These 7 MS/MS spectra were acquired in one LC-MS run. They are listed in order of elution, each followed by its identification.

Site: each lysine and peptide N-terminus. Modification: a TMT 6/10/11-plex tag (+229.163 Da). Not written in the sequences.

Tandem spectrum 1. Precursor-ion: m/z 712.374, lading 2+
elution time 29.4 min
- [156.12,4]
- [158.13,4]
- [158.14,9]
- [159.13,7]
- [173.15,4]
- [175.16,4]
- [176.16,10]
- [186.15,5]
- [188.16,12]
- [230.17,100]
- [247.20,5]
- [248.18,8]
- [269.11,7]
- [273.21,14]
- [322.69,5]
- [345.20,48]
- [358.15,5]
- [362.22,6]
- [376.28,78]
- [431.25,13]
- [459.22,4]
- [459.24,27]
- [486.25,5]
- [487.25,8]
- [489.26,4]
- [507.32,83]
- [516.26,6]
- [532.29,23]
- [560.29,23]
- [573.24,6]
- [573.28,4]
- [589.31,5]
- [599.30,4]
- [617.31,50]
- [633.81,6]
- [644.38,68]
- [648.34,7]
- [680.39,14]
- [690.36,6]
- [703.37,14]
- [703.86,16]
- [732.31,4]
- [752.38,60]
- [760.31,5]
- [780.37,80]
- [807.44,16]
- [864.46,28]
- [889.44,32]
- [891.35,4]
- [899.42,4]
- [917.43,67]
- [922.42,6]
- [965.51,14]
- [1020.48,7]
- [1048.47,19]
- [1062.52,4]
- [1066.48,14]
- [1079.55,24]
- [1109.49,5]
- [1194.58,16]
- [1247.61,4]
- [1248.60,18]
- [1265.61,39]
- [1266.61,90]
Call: DNTGYHMK (99%)
Modifications: only the fixed ones; Measured neutral mass: 1422.733 Da
Ions assigned:
230.17 tag ion
507.32 y2
780.37 b5
376.28 y1
644.38 y3
917.43 b6
752.38 a5
617.31 b4
345.20 b1
889.44 a6
864.46 y5
459.24 b2
1079.55 y7
532.29 a3
560.29 b3
1048.47 b7
703.86 precursor-NH3++
807.44 y4
965.51 y6
703.37 precursor-H2O++
431.25 a2
269.11 internal-HM
1020.48 a7
358.15 internal-GYH
589.31 a4
1062.52 y7-NH3
599.30 b4-H2O
899.42 b6-H2O
459.22 b6++

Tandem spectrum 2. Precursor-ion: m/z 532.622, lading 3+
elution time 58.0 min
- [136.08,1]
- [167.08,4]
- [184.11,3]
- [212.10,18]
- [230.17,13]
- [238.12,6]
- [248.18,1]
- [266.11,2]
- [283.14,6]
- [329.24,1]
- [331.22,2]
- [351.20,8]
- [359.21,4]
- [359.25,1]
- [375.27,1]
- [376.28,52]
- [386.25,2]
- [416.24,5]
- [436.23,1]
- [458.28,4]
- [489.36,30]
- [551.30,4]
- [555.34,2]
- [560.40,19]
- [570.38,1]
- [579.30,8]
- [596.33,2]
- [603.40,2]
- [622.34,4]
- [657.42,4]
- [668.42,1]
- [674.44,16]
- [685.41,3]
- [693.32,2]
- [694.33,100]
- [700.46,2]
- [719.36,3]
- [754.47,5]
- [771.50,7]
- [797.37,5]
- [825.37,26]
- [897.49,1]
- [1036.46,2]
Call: EGYDMPNALK (99%)
Modifications: only the fixed ones; Measured neutral mass: 1594.844 Da
Ions assigned:
694.33 b4
376.28 y1
489.36 y2
825.37 b5
560.40 y3
212.10 internal-PN
674.44 y4
230.17 tag ion
579.30 b3
771.50 y5
283.14 internal-PNA
797.37 a5
416.24 b2
754.47 y5-NH3
359.21 b1
657.42 y4-NH3
551.30 a3
184.11 internal-PN-CO
386.25 y5++
1036.46 b7
331.22 a1
136.08 Y immonium
359.25 y1-NH3

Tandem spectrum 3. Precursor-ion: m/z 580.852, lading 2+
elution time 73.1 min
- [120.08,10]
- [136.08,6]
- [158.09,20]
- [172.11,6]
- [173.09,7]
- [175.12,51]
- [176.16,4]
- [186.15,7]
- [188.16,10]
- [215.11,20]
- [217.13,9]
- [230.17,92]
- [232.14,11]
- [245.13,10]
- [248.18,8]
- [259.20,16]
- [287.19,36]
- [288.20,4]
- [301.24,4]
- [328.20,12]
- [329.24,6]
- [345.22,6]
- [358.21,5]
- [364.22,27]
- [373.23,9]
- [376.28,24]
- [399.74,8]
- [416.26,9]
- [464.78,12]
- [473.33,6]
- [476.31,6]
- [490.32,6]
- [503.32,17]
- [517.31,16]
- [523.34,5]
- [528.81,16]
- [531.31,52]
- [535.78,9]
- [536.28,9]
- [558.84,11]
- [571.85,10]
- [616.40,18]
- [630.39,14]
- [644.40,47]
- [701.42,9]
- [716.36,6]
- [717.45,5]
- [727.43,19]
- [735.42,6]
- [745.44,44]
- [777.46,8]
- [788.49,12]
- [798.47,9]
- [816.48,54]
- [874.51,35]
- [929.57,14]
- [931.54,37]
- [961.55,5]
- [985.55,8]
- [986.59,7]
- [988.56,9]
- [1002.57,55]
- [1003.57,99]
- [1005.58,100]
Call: GPFITALGR (99%)
Modifications: only the fixed ones; Protein match: PDZ and LIM domain protein Zasp (Zasp52, A1ZA47); Measured neutral mass: 1159.689 Da
Ions assigned:
230.17 tag ion
816.48 b6
531.31 b3
175.12 y1
644.40 b4
745.44 b5
287.19 b1
874.51 y8
215.11 y2-NH3
158.09 y1-NH3
727.43 b5-H2O
616.40 a4
503.32 a3
517.31 y5
259.20 a1
630.39 y6
929.57 b7
788.49 a6
328.20 y3-NH3
232.14 y2
120.08 F immonium
245.13 internal-PF
571.85 precursor-H2O++
217.13 internal-PF-CO
416.26 y4
798.47 b6-H2O
777.46 y7
986.59 b8
173.09 internal-TA
345.22 y3
358.21 internal-PFI
717.45 a5

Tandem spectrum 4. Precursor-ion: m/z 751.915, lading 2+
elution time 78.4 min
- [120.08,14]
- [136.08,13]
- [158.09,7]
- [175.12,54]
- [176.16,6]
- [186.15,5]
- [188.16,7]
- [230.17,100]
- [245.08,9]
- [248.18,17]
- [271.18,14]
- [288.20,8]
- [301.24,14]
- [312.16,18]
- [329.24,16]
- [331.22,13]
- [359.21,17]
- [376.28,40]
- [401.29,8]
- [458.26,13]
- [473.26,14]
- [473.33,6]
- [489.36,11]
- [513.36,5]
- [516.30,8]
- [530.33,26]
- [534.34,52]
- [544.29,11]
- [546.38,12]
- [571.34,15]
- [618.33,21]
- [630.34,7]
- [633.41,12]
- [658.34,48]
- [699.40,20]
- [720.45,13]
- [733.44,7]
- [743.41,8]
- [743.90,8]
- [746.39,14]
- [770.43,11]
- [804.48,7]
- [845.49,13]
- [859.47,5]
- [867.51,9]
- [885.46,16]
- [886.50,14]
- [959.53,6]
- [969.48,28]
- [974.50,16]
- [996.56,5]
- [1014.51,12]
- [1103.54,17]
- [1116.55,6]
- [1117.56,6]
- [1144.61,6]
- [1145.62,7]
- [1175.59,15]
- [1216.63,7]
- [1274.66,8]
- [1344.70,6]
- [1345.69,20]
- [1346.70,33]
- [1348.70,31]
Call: ENANPVDFVIR (99%)
Modifications: only the fixed ones; Measured neutral mass: 1501.815 Da
Ions assigned:
230.17 tag ion
175.12 y1
534.34 y4
658.34 b4
969.48 b7
312.16 internal-PVD
359.21 b1
120.08 F immonium
271.18 y2-NH3
473.26 b2
845.49 y7
331.22 a1
544.29 b3
743.90 precursor-NH3++ M+1
743.41 precursor-NH3++
516.30 a3
288.20 y2
158.09 y1-NH3
630.34 a4
1145.62 y10 M+1
1144.61 y10
959.53 y8
1117.56 b8 M+1
1116.55 b8

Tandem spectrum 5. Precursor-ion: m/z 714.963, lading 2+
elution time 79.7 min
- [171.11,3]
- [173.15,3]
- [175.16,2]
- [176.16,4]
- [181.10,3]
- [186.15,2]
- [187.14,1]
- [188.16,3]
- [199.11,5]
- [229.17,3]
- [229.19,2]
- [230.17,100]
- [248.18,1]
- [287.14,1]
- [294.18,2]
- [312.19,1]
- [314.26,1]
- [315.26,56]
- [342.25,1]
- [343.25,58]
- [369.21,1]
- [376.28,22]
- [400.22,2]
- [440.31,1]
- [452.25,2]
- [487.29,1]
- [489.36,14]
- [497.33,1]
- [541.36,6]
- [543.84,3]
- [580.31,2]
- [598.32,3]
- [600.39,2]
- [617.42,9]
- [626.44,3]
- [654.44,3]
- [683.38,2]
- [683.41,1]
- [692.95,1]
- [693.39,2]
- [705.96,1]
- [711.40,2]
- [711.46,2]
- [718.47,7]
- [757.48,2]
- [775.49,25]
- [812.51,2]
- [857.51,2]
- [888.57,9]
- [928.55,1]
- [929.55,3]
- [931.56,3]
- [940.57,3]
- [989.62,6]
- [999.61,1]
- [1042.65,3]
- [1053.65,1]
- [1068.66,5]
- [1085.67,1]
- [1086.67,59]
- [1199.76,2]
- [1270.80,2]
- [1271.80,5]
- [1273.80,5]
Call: IPTIGTQLK (99%)
Modifications: only the fixed ones; Protein match: Vinculin (Vinc, O46037); Measured neutral mass: 1427.911 Da
Ions assigned:
230.17 tag ion
1086.67 y8
343.25 b1
315.26 a1
775.49 y5
376.28 y1
489.36 y2
617.42 y3
888.57 y6
718.47 y4
541.36 b3
989.62 y7
199.11 internal-PT
1068.66 y8-H2O
181.10 internal-PT-H2O
543.84 y8++
654.44 b4
626.44 a4
940.57 b7
598.32 internal-PTIGTQ
171.11 internal-IG
600.39 y3-NH3
294.18 internal-PTI-H2O
812.51 b6
711.46 b5
757.48 y5-H2O
400.22 internal-IGTQ
1053.65 b8
440.31 b2
369.21 internal-PTIG
705.96 precursor-H2O++
287.14 internal-GTQ
312.19 internal-PTI

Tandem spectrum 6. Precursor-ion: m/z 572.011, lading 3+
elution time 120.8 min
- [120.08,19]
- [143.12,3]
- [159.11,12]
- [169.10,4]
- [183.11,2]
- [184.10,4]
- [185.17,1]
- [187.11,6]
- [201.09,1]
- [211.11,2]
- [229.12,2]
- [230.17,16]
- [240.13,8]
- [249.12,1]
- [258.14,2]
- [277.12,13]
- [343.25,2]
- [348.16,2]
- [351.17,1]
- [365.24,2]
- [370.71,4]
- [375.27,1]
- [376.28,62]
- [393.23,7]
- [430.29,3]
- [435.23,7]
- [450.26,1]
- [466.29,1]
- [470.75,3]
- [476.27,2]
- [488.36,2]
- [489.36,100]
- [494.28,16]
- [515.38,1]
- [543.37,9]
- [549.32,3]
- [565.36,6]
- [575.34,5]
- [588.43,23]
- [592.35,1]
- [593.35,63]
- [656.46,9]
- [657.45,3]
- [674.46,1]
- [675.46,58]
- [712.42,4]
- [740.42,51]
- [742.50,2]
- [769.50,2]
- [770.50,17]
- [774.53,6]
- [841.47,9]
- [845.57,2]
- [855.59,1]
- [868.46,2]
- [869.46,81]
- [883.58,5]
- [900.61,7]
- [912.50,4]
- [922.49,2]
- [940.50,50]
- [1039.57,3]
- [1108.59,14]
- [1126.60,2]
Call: YTVFEAVSVLK (99%)
Modifications: only the fixed ones; Protein match: RH49330p (Sccpdh2, Q9VG81); Measured neutral mass: 1713.011 Da
Ions assigned:
489.36 y2
869.46 b5
593.35 b3
376.28 y1
675.46 y4
740.42 b4
940.50 b6
588.43 y3
120.08 F immonium
494.28 b2
230.17 tag ion
1108.59 b8-H2O
277.12 internal-FE
159.11 internal-VS-CO
841.47 a5
240.13 internal-AVS-H2O
393.23 b1
774.53 y5
187.11 internal-VS
565.36 a3
575.34 b3-H2O
912.50 a6
712.42 a4
169.10 internal-VS-H2O
1039.57 b7
657.45 y4-H2O
845.57 y6
1126.60 b8
365.24 a1
476.27 b2-H2O
258.14 internal-AVS
922.49 b6-H2O
348.16 internal-FEA
249.12 internal-FE-CO
466.29 a2
201.09 internal-EA

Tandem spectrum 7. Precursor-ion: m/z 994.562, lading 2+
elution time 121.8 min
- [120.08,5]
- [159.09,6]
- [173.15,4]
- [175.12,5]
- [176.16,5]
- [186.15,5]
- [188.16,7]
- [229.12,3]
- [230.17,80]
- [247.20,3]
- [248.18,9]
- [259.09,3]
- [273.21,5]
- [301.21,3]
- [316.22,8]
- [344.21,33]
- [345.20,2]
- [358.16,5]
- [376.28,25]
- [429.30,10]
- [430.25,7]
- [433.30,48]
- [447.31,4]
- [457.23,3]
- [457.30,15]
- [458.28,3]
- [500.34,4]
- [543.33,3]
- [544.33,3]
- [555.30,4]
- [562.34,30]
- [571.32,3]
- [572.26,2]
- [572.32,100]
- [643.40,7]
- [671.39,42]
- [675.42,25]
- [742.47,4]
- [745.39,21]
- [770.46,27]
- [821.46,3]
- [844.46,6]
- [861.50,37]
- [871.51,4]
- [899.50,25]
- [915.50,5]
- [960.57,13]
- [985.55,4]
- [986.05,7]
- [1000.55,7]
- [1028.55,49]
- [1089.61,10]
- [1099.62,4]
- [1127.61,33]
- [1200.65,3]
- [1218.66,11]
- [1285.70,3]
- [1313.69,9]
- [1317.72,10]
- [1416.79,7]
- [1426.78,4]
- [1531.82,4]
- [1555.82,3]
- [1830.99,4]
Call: NLDVVEEVWLEGK (99%)
Modifications: only the fixed ones; Measured neutral mass: 1987.109 Da
Ions assigned:
572.32 b3
230.17 tag ion
1028.55 b7
433.30 y2
671.39 b4
861.50 y5
344.21 b1
1127.61 b8
562.34 y3
770.46 b5
899.50 b6
675.42 y4
376.28 y1
457.30 b2
960.57 y6
1218.66 y8
1317.72 y9
429.30 a2
1089.61 y7
1313.69 b9
316.22 a1
1000.55 a7
986.05 precursor-NH3++
643.40 a4
1416.79 y10
159.09 W immonium
358.16 internal-VEE
1099.62 a8
742.47 a5
1426.78 b10
555.30 b3-NH3
871.51 a6
1531.82 y11
985.55 precursor-H2O++
544.33 a3
229.12 internal-LD
1555.82 b11
1200.65 y8-H2O
457.23 internal-VVEE
259.09 internal-EE
1285.70 a9

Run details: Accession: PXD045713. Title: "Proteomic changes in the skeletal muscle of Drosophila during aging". This sample is of Drosophila melanogaster origin. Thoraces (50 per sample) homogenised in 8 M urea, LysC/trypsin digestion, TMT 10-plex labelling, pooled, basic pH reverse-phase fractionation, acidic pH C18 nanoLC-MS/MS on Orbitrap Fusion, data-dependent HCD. Conditions of this sample: run type: fraction series; strain: w1118; material: thorax (skeletal muscle), male; mixed conditions: age 1 week and 8 weeks; fraction: 13. The peptides result from digestion with trypsin. Instrument: Orbitrap Fusion (fragmentation by HCD).